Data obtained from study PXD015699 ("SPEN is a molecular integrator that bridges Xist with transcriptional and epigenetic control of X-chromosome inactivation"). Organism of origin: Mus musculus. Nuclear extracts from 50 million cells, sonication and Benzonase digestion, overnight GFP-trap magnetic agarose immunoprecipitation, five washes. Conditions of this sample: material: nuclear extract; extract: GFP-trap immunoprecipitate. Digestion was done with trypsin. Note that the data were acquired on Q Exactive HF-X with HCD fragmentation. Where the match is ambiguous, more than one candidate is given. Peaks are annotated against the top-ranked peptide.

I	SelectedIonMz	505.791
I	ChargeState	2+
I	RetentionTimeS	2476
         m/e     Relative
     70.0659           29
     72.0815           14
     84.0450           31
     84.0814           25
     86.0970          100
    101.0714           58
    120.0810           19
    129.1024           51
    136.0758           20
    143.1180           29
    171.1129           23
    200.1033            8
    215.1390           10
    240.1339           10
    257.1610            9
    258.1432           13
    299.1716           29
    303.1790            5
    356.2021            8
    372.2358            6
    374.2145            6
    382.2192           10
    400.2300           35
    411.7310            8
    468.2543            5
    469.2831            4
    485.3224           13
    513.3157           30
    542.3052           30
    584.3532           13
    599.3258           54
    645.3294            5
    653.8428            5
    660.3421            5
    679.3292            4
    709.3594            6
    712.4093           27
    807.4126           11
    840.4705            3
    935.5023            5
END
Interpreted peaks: y3 at 303.1790 | y4 at 374.2145 | y6 at 542.3052 | y7 at 599.3258 | y8 at 712.4093 | y9 at 840.4705 | b2 at 171.1129 | b3 at 299.1716 | y4-H2O at 356.2021 | a2 at 143.1180 | int. AAG at 200.1033 | int. PAA at 240.1339 | immonium P at 70.0659 | immonium Q-NH3 at 84.0450 | immonium L/I at 86.0970 | immonium Q at 101.0714
Interpretation: GLQLGPAAAGR (prob. 99%)
Theoretical neutral mass: 1009.5669 Da
Matched intensity: 58%
Cleavages seen: 6 of 10
Taxon: Mus musculus
Precursor neutral mass: 1009.567 Da